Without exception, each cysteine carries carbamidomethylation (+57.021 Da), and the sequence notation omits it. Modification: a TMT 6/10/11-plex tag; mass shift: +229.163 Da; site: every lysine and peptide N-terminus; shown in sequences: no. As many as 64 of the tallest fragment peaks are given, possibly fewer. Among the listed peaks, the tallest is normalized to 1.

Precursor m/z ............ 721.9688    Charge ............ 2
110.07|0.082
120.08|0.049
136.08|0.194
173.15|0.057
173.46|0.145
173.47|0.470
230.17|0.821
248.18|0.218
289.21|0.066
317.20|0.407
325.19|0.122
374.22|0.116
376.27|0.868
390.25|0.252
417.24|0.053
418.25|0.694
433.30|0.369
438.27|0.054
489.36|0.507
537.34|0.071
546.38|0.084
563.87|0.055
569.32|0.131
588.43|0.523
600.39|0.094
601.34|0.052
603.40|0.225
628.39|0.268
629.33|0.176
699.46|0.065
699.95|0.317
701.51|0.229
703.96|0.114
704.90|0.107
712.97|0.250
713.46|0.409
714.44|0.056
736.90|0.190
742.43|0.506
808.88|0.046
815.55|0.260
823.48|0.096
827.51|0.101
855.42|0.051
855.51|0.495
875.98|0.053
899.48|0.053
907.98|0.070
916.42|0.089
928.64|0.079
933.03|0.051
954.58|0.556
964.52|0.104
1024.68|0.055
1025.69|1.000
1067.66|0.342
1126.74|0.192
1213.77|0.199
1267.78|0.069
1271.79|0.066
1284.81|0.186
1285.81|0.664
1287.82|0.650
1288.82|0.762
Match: STPLNIVIK
ID confidence: near certain, 99%
Next best: none found
Modified residues: only the fixed ones
Theoretical neutral mass: 1441.9274 Da
Mass error: -3.0 ppm
Share of listed intensity explained: 59%
Protein: nicotinate phosphoribosyltransferase (CTHT_0058370, G0SCT6)
Peaks accounted for: y1 +K 376.27 | y2 +I 489.36 | y3 +V 588.43 | y4 +I 701.51 | y5 +N 815.55 | y6 +L 928.64 | y7 +P 1025.69 | y8 +T 1126.74 | y8²⁺ 563.87 | b1 +S 317.20 | b2 +T 418.25 | b4 +PL 628.39 | b5 +N 742.43 | b6 +I 855.51 | b7 +V 954.58 | b8 +I 1067.66 | a1 289.21 | a2 390.25 | a4 600.39 | a5 714.44 | a6 827.51 | prec-H2O²⁺ 712.97 | prec-NH3²⁺ 713.46 | internal PLN 325.19 | internal PLNI 438.27 | internal PLNIV 537.34 | cleaved tag 230.17

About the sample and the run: The sample is from Thermochaetoides thermophila. Conditions of this sample: strain: CGMCC 3.17990; material: mycelium; medium: CCM medium; time: 3 days growth; temperature: 30, 50 and 55 °C mixed in one TMT set; fraction: 8. Protein cleavage by trypsin. The measurements used Q Exactive Plus as the mass spectrometer and HCD for fragmentation.